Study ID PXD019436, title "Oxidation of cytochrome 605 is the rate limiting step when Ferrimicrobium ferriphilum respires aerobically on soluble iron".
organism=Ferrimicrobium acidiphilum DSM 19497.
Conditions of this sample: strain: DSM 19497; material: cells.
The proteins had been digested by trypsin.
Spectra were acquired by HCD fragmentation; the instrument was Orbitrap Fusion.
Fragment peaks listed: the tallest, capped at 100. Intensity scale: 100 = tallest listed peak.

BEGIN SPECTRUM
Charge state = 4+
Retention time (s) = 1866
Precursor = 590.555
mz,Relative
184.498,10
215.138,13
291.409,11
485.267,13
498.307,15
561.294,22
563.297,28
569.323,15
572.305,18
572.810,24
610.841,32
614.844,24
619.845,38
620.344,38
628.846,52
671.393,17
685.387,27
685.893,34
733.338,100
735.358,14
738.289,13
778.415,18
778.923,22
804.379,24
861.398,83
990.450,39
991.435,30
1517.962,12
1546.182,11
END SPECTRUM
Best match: RVEIAKDETTIIEGAGDDADIK (probable)
Share of listed intensity explained: 75%
Bonds covered: 8 of 21
Protein: Chaperonin GroEL (groL2, A0A0D8FWT3)
Neutral mass: 2358.191 Da
Peak identities:
- 215.138: internal TI
- 498.307: b4
- 561.294: y5
- 563.297: b10-H2O(2+)
- 572.305: b10(2+)
- 572.810: b10(2+) isotope
- 619.845: b11-H2O(2+)
- 620.344: b11-NH3(2+)
- 628.846: b11(2+)
- 685.387: b12(2+)
- 685.893: b12(2+) isotope
- 733.338: y7
- 778.415: b14(2+)
- 778.923: b14(2+) isotope
- 804.379: y8
- 861.398: y9
- 990.450: y10